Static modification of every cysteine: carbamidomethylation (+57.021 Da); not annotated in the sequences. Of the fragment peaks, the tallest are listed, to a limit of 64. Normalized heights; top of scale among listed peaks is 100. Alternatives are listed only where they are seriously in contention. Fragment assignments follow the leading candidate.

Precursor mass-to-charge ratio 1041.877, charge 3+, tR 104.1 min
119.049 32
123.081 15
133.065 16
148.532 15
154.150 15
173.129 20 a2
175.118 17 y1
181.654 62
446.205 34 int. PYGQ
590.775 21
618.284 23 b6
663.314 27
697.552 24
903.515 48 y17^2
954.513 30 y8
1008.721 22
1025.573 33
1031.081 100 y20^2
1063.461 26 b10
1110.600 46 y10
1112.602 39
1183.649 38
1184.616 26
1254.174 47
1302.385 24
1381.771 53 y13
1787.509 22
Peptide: TVNSDTPYGQPSAPITIGTIGVHDVAFLPR (60%)
Measured neutral mass: 3122.609 Da

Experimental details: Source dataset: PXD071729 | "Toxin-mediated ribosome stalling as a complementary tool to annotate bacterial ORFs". organism=Mycobacterium tuberculosis H37Rv. Digestion protease: trypsin. Run on Orbitrap Eclipse.